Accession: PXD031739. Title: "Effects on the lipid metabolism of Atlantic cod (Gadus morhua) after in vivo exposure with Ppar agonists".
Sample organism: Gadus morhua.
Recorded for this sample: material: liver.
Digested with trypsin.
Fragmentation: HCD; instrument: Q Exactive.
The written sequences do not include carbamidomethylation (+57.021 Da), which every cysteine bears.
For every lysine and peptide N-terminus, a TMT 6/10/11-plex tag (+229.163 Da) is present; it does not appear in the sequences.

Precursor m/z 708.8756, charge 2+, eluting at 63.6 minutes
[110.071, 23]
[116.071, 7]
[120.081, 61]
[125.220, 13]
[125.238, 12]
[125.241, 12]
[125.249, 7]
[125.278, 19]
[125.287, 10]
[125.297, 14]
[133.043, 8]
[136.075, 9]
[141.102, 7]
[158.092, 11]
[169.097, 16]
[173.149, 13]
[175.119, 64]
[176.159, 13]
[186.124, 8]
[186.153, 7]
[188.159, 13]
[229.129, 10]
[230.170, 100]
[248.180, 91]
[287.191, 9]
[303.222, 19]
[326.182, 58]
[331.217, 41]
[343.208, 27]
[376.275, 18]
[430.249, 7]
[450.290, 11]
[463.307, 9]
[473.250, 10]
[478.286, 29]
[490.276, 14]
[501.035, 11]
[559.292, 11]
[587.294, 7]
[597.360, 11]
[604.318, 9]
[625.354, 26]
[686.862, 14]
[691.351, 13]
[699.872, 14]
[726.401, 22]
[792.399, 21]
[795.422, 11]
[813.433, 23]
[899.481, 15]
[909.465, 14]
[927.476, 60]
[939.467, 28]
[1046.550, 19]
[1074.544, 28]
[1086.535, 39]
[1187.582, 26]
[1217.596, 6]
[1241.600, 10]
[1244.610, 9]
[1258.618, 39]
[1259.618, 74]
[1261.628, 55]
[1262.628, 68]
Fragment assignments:
175.119	y1+
343.208	y3+
490.276	y4+
604.318	y5+
691.351	y6+
792.399	y7+
939.467	y8+
1086.535	y9+
331.217	b1+
478.286	b2+
625.354	b3+
726.401	b4+
813.433	b5+
927.476	b6+
1074.544	b7+
158.092	y1-NH3+
229.129	y2-NH3+
326.182	y3-NH3+
473.250	y4-NH3+
587.294	y5-NH3+
795.422	b5-H2O+
909.465	b6-H2O+
303.222	a1+
450.290	a2+
597.360	a3+
899.481	a6+
1046.550	a7+
699.872	precursor-H2O++
141.102	int(PA-CO)
169.097	int(PA)
120.081	Imm-F
230.170	tag ion
Assignment: TFFTSNFPAR (0.99)
Molecular formula: C64[13C]4H98N15[15N]O17; Mass error: -2.4 ppm; Intensity explained: 57%; Bonds covered: 8 of 9; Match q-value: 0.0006